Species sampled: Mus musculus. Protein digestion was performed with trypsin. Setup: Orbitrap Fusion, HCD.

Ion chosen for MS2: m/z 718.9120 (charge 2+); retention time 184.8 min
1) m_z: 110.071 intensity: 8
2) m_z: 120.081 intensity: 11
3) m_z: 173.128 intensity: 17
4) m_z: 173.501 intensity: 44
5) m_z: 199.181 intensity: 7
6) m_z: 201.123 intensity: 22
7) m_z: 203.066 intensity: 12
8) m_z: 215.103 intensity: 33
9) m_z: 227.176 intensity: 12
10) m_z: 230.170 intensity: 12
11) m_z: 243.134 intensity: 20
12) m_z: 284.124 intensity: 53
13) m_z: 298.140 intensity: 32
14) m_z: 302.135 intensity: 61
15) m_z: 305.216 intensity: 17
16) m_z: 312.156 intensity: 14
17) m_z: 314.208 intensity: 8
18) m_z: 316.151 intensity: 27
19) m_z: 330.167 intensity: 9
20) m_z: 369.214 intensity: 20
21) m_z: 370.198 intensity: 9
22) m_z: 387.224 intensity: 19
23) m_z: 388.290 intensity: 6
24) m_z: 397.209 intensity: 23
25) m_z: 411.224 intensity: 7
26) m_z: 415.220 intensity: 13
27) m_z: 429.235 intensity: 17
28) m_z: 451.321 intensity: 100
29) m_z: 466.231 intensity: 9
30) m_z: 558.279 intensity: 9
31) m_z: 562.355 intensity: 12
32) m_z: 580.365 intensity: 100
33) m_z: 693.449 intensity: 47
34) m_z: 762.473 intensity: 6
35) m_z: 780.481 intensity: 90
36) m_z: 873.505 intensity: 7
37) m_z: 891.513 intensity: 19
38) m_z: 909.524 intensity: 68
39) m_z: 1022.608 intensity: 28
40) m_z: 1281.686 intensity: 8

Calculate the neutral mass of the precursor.
1435.809 Da, calculated as (m/z − 1.00728) × 2.

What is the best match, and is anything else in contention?
VDSLLESLEK[+304.2071], confident

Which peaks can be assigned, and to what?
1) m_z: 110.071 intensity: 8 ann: unknown
2) m_z: 120.081 intensity: 11 ann: unknown
3) m_z: 173.128 intensity: 17 ann: internal SL-28
4) m_z: 173.501 intensity: 44 ann: unknown
5) m_z: 199.181 intensity: 7 ann: internal LL-28
6) m_z: 201.123 intensity: 22 ann: internal SL
7) m_z: 203.066 intensity: 12 ann: internal DS
8) m_z: 215.103 intensity: 33 ann: b2
9) m_z: 227.176 intensity: 12 ann: internal LL
10) m_z: 230.170 intensity: 12 ann: unknown
11) m_z: 243.134 intensity: 20 ann: internal LE
12) m_z: 284.124 intensity: 53 ann: b3-18
13) m_z: 298.140 intensity: 32 ann: internal DSL-18
14) m_z: 302.135 intensity: 61 ann: b3
15) m_z: 305.216 intensity: 17 ann: tag ion
16) m_z: 312.156 intensity: 14 ann: internal LES-18
17) m_z: 314.208 intensity: 8 ann: internal SLL
18) m_z: 316.151 intensity: 27 ann: internal DSL
19) m_z: 330.167 intensity: 9 ann: internal LES
20) m_z: 369.214 intensity: 20 ann: unknown
21) m_z: 370.198 intensity: 9 ann: unknown
22) m_z: 387.224 intensity: 19 ann: a4
23) m_z: 388.290 intensity: 6 ann: unknown
24) m_z: 397.209 intensity: 23 ann: b4-18
25) m_z: 411.224 intensity: 7 ann: unknown
26) m_z: 415.220 intensity: 13 ann: b4
27) m_z: 429.235 intensity: 17 ann: internal DSLL
28) m_z: 451.321 intensity: 100 ann: y1
29) m_z: 466.231 intensity: 9 ann: unknown
30) m_z: 558.279 intensity: 9 ann: unknown
31) m_z: 562.355 intensity: 12 ann: y2-18
32) m_z: 580.365 intensity: 100 ann: y2
33) m_z: 693.449 intensity: 47 ann: y3
34) m_z: 762.473 intensity: 6 ann: y4-18
35) m_z: 780.481 intensity: 90 ann: y4
36) m_z: 873.505 intensity: 7 ann: unknown
37) m_z: 891.513 intensity: 19 ann: y5-18
38) m_z: 909.524 intensity: 68 ann: y5
39) m_z: 1022.608 intensity: 28 ann: y6
40) m_z: 1281.686 intensity: 8 ann: unknown

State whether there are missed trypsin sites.
Zero missed sites.

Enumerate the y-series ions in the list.
y1, y2, y3, y4, y5 and y6.